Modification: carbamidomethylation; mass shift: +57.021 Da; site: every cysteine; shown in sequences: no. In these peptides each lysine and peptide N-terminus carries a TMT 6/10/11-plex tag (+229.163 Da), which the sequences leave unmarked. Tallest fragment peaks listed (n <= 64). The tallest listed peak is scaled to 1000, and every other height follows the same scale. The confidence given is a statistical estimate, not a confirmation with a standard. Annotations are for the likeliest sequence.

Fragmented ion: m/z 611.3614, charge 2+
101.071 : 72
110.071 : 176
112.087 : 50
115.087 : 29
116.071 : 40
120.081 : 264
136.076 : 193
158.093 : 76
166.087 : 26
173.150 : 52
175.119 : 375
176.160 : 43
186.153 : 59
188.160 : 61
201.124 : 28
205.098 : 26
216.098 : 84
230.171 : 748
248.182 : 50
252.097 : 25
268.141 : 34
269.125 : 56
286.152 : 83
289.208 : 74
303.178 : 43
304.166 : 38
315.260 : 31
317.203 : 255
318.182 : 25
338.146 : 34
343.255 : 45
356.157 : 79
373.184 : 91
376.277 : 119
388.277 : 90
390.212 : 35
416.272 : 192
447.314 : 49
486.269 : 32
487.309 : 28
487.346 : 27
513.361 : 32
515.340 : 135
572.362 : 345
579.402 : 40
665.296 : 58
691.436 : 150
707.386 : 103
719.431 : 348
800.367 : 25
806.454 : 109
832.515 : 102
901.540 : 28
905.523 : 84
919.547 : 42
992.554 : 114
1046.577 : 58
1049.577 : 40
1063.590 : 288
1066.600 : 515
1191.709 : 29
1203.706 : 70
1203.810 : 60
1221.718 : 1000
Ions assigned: 175.119: y1 +R, 303.178: y2 +Q, 390.212: y3 +S, 707.386: y6 +GFL, 806.454: y7 +V, 905.523: y8 +V, 317.203: b1 +S, 416.272: b2 +V, 515.340: b3 +V, 572.362: b4 +G, 719.431: b5 +F, 832.515: b6 +L, 919.547: b7 +S, 158.093: y1-17, 286.152: y2-17, 373.184: y3-17, 486.269: y4-17, 901.540: b7-18, 289.208: a1, 388.277: a2, 487.346: a3, 691.436: a5, 1221.718: parent, 304.166: int VGF, 318.182: int GFL, 101.071: imm. Q, 112.087: imm. R-17, 120.081: imm. F, 230.171: intact tag
Likeliest peptide: SVVGFLSQR [confident, 99%]
Modified residues: only the fixed ones | Elemental formula: C52[13C]4H93N14[15N]O15 | Theoretical neutral mass: 1220.7080 Da | Backbone bonds with an ion: 8 of 8 | Taxon: Homo sapiens

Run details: Organism(s): Homo sapiens. Peptides were produced with trypsin as the protease. Measurements were performed with Q Exactive HF-X as the instrument. Fragments with a clear isotope pattern were recalculated as singly charged ions.